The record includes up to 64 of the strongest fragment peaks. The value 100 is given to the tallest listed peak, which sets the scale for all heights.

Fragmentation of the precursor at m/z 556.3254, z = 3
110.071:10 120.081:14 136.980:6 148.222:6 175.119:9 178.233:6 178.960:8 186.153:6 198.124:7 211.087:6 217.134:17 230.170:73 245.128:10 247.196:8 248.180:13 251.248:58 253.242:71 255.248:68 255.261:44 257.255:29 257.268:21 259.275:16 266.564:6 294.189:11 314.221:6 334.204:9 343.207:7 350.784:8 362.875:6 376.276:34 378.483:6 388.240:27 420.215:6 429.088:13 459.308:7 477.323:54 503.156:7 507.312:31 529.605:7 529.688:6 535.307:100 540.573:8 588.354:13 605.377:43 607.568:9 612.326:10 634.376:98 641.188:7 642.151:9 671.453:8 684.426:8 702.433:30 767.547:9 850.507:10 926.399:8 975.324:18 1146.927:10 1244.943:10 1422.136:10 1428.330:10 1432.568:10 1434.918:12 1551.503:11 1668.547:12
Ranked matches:
#1 (+229.16)-GTFVPFSPQTK(+229.16) [0.99]
Modifications: a TMT 6/10/11-plex tag on the N-terminus and a TMT 6/10/11-plex tag on K11; Calculated mass: 1665.9496 Da; Precursor mass error: +2.9 ppm; Protein match: Coatomer subunit beta' (A0A3Q2EGM5); Position in protein: 847-857; Residues the ladder does not order: G1-T2, P5-S7
Ions assigned: b3 = 535.307; b4 = 634.376; cleaved tag = 230.170; y2 = 477.323; y3 = 605.377; y1 = 376.276; a3 = 507.312; y4 = 702.433; b2 = 388.240; immonium F = 120.081; y3-NH3 = 588.354; y3-H2O(2+) = 294.189; y4-H2O = 684.426; y4-NH3(2+) = 343.207; y2-H2O = 459.308

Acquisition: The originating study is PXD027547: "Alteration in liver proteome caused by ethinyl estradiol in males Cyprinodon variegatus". The sample comes from Cyprinodon variegatus. Sample details: run type: fraction series; material: liver; sex: male; TMT mix: 5 ethinyl estradiol 100 ng/L pools and 5 solvent control (DMSO) pools; time: 7 days exposure. The proteins were cleaved with trypsin. Instrument | LTQ Orbitrap Elite.